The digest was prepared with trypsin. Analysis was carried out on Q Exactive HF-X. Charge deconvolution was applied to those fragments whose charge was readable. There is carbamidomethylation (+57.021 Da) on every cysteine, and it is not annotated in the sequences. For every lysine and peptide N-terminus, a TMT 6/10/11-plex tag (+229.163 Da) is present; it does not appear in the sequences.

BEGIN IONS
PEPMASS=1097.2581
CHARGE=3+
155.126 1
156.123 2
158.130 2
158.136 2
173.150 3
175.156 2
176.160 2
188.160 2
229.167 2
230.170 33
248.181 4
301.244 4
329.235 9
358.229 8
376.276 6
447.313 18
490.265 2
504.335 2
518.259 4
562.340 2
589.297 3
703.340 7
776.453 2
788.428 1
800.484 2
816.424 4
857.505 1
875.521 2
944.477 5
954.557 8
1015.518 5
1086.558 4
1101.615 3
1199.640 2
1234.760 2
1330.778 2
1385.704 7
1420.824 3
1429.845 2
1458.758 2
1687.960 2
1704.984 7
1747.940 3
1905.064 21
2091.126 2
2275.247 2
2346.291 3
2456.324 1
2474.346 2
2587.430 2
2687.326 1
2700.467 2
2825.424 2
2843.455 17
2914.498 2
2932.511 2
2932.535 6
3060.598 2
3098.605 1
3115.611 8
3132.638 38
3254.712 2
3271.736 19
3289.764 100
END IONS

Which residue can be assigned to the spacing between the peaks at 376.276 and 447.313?
That is a gap of 71.037, so it matches alanine (A) (residue mass 71.037).

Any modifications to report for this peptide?
Modifications to report: none.

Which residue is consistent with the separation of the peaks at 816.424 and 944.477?
Gap 128.053: glutamine (Q), residue mass 128.059.

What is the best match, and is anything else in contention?
QCANLQAAIADAEQRGEMALKDAK
Conf.: 0.99

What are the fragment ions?
- 376.276: y1 +K
- 447.313: y2 +A
- 562.340: y3 +D
- 1234.760: y7
- 1420.824: y9 +GE
- 1704.984: y11 +QR
- 1905.064: y13 +AE
- 2091.126: y15 +AD
- 2275.247: y17 +AI
- 2346.291: y18 +A
- 2474.346: y19 +Q
- 2587.430: y20 +L
- 2932.535: y23 +CAN
- 358.229: b1 +Q
- 518.259: b2 +C
- 589.297: b3 +A
- 703.340: b4 +N
- 816.424: b5 +L
- 944.477: b6 +Q
- 1015.518: b7 +A
- 1086.558: b8 +A
- 1199.640: b9 +I
- 1385.704: b11 +AD
- 2843.455: b22
- 2914.498: b23 +A
- 1687.960: y11-17
- 2456.324: y19-18
- 2825.424: b22-18
- 490.265: a2
- 788.428: a5
- 3289.764: parent
- 230.170: intact tag